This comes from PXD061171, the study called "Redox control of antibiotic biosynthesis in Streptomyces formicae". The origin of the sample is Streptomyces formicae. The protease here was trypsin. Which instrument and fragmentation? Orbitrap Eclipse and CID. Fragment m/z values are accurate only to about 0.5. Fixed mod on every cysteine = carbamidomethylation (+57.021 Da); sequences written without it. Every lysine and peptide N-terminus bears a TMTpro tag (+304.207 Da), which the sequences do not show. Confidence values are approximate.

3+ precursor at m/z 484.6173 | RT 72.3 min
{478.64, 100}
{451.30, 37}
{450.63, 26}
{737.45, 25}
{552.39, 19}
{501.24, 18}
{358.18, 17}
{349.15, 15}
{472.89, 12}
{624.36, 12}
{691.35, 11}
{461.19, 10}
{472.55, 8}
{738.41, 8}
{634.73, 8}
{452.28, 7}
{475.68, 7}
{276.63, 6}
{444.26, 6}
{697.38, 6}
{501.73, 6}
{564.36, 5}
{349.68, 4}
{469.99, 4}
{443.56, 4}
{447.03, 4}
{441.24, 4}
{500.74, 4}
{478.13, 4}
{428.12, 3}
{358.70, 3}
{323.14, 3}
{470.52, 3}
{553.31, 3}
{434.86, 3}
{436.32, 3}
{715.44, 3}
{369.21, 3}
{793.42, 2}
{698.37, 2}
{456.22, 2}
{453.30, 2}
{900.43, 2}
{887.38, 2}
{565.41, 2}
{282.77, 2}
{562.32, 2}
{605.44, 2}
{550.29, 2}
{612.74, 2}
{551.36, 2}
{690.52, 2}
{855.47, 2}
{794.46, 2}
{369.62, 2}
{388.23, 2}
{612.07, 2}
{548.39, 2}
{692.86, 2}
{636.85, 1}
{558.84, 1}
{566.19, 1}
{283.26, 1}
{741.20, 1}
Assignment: M[+15.9949]LFTSTK
Chance of being right: 45%
Close rivals: DFGLYTK (30%)
Another sequence also explains some of the peaks.
Measured neutral mass: 1450.830 Da
Matched peaks for the leading candidate:
m/z 451.30: y1
m/z 552.39: y2
m/z 444.26: y5^2
m/z 900.43: b5
m/z 450.63: b5^2
m/z 501.24: b6^2 or y6^2
m/z 478.64: precursor-18^3
m/z 553.31: y2+i